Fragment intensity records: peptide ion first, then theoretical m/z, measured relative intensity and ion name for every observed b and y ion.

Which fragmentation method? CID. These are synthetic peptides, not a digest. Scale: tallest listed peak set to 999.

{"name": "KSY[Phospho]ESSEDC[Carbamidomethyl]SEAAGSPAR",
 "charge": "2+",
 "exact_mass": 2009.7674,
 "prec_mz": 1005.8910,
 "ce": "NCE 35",
 "masses": [1120.469,629.337,1423.575,487.262,1336.543,558.299,845.411,1524.520,1249.511,343.209,941.844,758.379,1382.445,891.313,1453.483,1552.618,588.207,1668.573,430.241,1166.371,1581.541,1882.680,675.239,1795.648,1253.403,1836.663,762.271,459.164,898.327,423.209,791.274,883.317,712.291,727.245,776.813,918.835,834.790,1005.442,1765.626],
 "heights": [999,869,729,549,529,490,450,450,350,320,320,310,290,270,260,230,170,170,150,140,130,130,100,90,80,80,70,60,60,30,30,30,20,20,20,20,10,10,10],
 "label": ["y11","y7","y14","y5","y13","y6","y9","b13","y12","y3","y17++","y8","b11","b7","b12","y15","b4","b15","y4","b9","b14","y17","b5","y16","b10","b17","b6","b3","y16++","y9++","b14++","b16++","y14++","b12++","y15++","b17++","b15++","y10","b16"]}

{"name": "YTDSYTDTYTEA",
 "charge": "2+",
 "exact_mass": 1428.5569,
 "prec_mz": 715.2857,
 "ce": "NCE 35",
 "masses": [630.241,1110.426,800.331,846.315,584.256,699.283,483.209,947.363,1211.474,731.288,320.145,380.145,467.177,963.394,1050.426,1340.516,219.098],
 "heights": [999,851,814,740,703,703,666,555,407,370,296,185,74,74,74,74,37],
 "label": ["b5","b9","y7","b7","y5","y6","y4","b8","b10","b6","y3","b3","b4","y8","y9","b11","y2"]}

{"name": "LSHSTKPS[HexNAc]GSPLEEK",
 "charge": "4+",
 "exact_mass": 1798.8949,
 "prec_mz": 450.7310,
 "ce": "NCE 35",
 "masses": [308.171,593.291,573.780,405.198,428.214,615.335,395.863,138.581,518.282,641.817,276.155,465.909,698.359,521.264,508.923,562.944,526.262,351.687,549.775,147.113,338.182,380.198],
 "heights": [999,639,519,310,260,200,190,180,150,120,110,110,80,60,50,50,40,20,20,10,10,10],
 "label": ["y5++","b10++","y9++","y3","b11+++","y5","b10+++","y2++","y4","b11++","y2","b12+++","b12++","b8++","b13+++","y14+++","b5","y6++","b9++","y1","b3","y7++"]}

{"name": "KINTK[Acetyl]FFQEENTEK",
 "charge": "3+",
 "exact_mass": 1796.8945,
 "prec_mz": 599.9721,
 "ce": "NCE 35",
 "masses": [749.331,774.451,525.293,877.390,589.814,461.263,620.289,512.733,627.382,921.519,439.199,826.402,586.267,654.335,491.246,1024.458,276.155,387.729,761.880,711.357,314.195,671.320,1049.578,377.203,375.169,778.865,356.229,457.277,721.844,1171.527,835.407,242.186,310.648],
 "heights": [999,799,729,619,539,490,460,430,390,310,280,230,200,190,170,140,120,120,100,90,80,80,80,70,60,60,50,50,50,50,30,20,10],
 "label": ["y6","b6","b8++","y7","b9++","b7++","y5","y8++","b5","b7","y7++","b13++","y9++","b10++","y4","y8","y2","b6++","b12++","b11++","b5++","y10++","b8","y3","y6++","y12++","b3","b4","y11++","y9","y13++","b2","y5++"]}

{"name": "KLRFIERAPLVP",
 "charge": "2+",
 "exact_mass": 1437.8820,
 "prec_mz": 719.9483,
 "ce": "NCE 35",
 "masses": [662.417,599.359,612.882,652.414,787.482,1041.609,472.295,655.901,398.287,507.814,658.440,894.541,556.340,943.584,1014.621,545.356,781.457,425.276],
 "heights": [999,200,180,120,120,120,90,70,40,40,40,40,30,30,30,20,20,10],
 "label": ["b11++","y10++","b10++","y6","b6","y9","b7++","y11++","b3","b8++","b5","y8","b9++","b7","b8","b4","y7","y4"]}

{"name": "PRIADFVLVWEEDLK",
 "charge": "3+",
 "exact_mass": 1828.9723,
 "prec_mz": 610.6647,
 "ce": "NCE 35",
 "masses": [819.388,506.303,456.769,599.343,842.441,663.864,912.530,918.457,633.309,459.732,799.446,728.385,516.274,410.198,504.266,1011.599,785.899,400.227,375.224,700.378,553.309,1031.541,260.197,565.808,350.692,732.374,788.917],
 "heights": [999,619,500,370,350,340,320,300,280,270,260,230,200,170,160,120,110,100,80,70,60,60,40,30,20,20,10],
 "label": ["y6","b9++","b8++","b10++","b14++","b11++","b8","y7","y5","y7++","b7","b12++","y8++","y6++","y4","b9","b13++","b7++","y3","b6","b5","y8","y2","y9++","b6++","y12++","y13++"]}

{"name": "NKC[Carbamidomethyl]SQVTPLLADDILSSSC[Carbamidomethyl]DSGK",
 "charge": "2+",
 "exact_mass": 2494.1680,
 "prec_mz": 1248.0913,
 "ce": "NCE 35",
 "masses": [1677.800,1778.848,1354.579,827.320,1168.515,1053.488,1212.641,1467.663,818.383,940.404,1141.603,1327.667,740.288,1283.542,1191.070,1442.694,1668.863,717.335,1028.519,915.435,1555.778,1127.022,1877.916,1045.498,1175.038,642.275,653.256,1103.012,1755.895,566.224,618.266,1146.528,490.208,584.761,839.404,939.462,965.483,1003.491,1580.747,734.335,778.393,790.877,834.935,889.927,921.967,1929.959,403.176,664.337,1842.927],
 "heights": [999,500,350,330,330,280,260,250,240,230,230,230,200,200,190,170,170,110,110,100,100,90,90,80,80,60,60,60,60,50,40,40,30,30,30,30,30,30,30,20,20,20,20,20,20,20,10,10,10],
 "label": ["y16","y17","y13","y8","y11","y10","b11","y14","b7","y9","b10","b12","y7","y12","y22++","b13","b15","b6","b9","b8","b14","y21++","y18","b19++","b22++","y12++","y6","b20++","b16","y5","b5","b21++","b4","y11++","y16++","y18++","b18++","y19++","y15","y14++","b14++","y15++","b15++","y17++","b17++","b18","b3","b12++","b17"]}

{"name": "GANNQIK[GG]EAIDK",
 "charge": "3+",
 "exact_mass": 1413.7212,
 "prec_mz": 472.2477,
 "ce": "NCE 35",
 "masses": [409.224,643.839,575.304,634.815,586.817,446.261,465.766,375.224,420.720,598.294,520.760,485.210,262.140,357.152,243.109,529.796,577.302,817.441,147.113],
 "heights": [999,699,320,180,170,160,140,120,120,110,80,70,50,50,40,40,40,30,20],
 "label": ["y6++","y10++","y5","b11++","y9++","y4","y7++","y3","b7++","b6","b9++","b5","y2","b4","b3","y8++","b10++","y6","y1"]}

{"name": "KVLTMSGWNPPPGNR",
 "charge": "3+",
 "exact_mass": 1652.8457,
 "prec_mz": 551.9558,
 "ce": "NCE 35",
 "masses": [319.174,540.289,637.342,509.263,541.262,763.383,1017.519,443.236,376.196,270.648,573.343,903.476,452.241,497.746,657.306,341.255,606.783,660.375,713.848,717.396,359.202,175.119,442.302,654.842,740.374,751.385,469.236,683.353,222.122,289.162,330.691,557.789,228.171,346.183,287.175],
 "heights": [999,909,759,549,430,310,290,230,190,140,140,140,120,120,120,90,90,90,90,90,80,70,70,70,70,70,60,60,30,30,30,30,20,20,10],
 "label": ["y6++","y5","y6","b9++","y10++","y14++","b9","y4","y7++","y5++","b5","b8","b8++","y9++","y12++","b3","y11++","b6","y13++","b7","b7++","y1","b4","b12++","b14++","y7","y8++","b13++","y4++","y2","b6++","b10++","b2","y3","b5++"]}

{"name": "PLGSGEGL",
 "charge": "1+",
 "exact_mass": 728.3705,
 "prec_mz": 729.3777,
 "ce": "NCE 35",
 "masses": [541.262,519.241,598.283,632.325,355.198,268.166,462.219,412.219,375.187,211.144,318.166],
 "heights": [999,480,190,180,170,110,110,70,40,20,20],
 "label": ["b6","y6","b7","y7","b4","b3","y5","b5","y4","b2","y3"]}

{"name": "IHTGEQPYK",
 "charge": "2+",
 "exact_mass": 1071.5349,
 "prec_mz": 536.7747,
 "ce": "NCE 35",
 "masses": [822.399,251.150,480.233,721.352,352.198,407.229,926.437,666.321,463.722,664.330,763.373],
 "heights": [999,450,430,210,90,70,50,40,20,10,10],
 "label": ["y7","b2","y8++","y6","b3","y3","b8","b6","b8++","y5","b7"]}

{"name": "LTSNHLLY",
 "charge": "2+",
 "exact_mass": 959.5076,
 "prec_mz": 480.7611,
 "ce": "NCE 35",
 "masses": [779.441,182.081,746.383,390.224,666.357,215.139,295.165,847.431,553.273,424.219,333.682,373.695,416.214,545.308,659.351,408.249],
 "heights": [999,519,430,200,180,160,100,70,50,30,20,20,20,20,20,10],
 "label": ["b7","y1","y6","b7++","b6","b2","y2","y7","b5","y7++","b6++","y6++","b4","y4","y5","y3"]}

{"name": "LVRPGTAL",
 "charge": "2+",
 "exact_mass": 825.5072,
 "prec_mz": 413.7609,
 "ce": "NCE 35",
 "masses": [369.261,458.261,614.362,695.420,348.214,624.383,213.160,132.102,203.139,713.430,357.219,304.187,523.335,312.695],
 "heights": [999,949,689,679,559,240,190,150,120,80,40,20,20,10],
 "label": ["b3","y5","y6","b7","b7++","b6","b2","y1","y2","y7","y7++","y3","b5","b6++"]}

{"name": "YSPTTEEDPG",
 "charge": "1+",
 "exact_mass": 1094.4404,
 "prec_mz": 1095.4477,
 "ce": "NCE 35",
 "masses": [923.363,845.352,808.336,679.293,550.251,647.252,932.384,1020.416],
 "heights": [999,360,140,80,20,20,20,20],
 "label": ["b8","y8","b7","b6","b5","y6","y9","b9"]}